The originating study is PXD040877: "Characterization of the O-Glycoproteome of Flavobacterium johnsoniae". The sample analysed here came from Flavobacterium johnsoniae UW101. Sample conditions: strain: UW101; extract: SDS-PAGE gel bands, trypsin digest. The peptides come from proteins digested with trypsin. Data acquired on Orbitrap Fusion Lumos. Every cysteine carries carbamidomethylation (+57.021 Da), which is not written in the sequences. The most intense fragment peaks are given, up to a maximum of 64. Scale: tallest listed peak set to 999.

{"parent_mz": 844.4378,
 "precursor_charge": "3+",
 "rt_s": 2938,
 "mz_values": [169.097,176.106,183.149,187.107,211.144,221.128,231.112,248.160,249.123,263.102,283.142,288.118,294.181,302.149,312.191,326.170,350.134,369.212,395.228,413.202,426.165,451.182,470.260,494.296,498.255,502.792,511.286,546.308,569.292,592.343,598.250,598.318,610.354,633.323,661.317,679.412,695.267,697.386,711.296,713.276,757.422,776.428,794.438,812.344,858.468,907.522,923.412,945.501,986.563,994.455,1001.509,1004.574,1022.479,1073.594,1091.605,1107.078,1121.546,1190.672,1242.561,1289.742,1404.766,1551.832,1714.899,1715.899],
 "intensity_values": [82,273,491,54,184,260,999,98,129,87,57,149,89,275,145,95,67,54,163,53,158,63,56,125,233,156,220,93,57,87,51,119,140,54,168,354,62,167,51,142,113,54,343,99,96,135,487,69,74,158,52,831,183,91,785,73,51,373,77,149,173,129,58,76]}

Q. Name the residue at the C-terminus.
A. K, lysine.

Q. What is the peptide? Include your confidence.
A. FTAPITGEYFDVVSPIDGKVFTK
Certainty: confident
Could also be: none found

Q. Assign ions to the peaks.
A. 169.10 int. AP, 183.15 int. PI-CO, 187.11 int. VS, 211.14 int. PI, 221.13 a2, 231.11 b2-H2O, 248.16 y2, 249.12 b2, 263.10 int. FD, 288.12 int. TGE, 294.18 int. PIT-H2O, 302.15 b3-H2O, 312.19 int. PIT, 326.17 int. PID, 350.13 int. GEY, 369.21 int. PITG, 395.23 y3, 413.20 int. SPID, 426.17 int. YFD, 451.18 int. TGEY, 494.30 y4, 498.26 int. PITGE, 502.79 y9²⁺, 511.29 int. PIDGK, 546.31 y10²⁺, 610.35 int. PIDGKV, 661.32 int. PITGEY, 679.41 y6, 776.43 y14²⁺, 794.44 y7, 907.52 y8, 986.56 y9-H2O, 1001.51 y18²⁺, 1004.57 y9, 1073.59 y10-H2O, 1091.61 y10, 1190.67 y11, 1242.56 b11, 1289.74 y12, 1404.77 y13, 1551.83 y14, 1714.90 y15, 1715.90 y15 iso1

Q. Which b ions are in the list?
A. b2 and b11.

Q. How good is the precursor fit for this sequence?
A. Referenced to the computed m/z of 844.4405, the error is -3.1 ppm.

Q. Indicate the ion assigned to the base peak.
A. The ion b2-H2O accounts for m/z 231.112: the first 2 residues (FT), charge 1+ after loss of water.

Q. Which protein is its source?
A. Aldehyde dehydrogenase (Fjoh_2967, A5FFM7), residues 22 to 44.